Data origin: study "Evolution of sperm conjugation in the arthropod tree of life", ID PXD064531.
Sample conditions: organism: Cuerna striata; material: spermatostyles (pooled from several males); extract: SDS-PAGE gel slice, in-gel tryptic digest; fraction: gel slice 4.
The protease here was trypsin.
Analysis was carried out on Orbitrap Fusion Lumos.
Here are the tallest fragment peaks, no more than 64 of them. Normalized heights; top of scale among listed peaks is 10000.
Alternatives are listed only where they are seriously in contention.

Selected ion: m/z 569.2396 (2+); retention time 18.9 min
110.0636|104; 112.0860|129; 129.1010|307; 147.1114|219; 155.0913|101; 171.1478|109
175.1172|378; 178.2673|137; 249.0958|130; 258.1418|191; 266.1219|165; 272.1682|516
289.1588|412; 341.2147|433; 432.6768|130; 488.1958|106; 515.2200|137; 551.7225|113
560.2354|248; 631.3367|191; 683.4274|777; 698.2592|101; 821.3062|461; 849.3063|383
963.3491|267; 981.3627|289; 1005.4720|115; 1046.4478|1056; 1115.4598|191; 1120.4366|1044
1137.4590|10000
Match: LC[+57.0215]HEASENR and a sodium ion in place of a proton (+21.982 Da), position not fixed by the fragments
Probability: 40%
Not ruled out: none
Fragment ions:
- 112.0860: immonium R-17
- 175.1172: y1
- 289.1588: y2
- 432.6768: y7^2
- 849.3063: b7
- 963.3491: b8
- 1137.4590: parent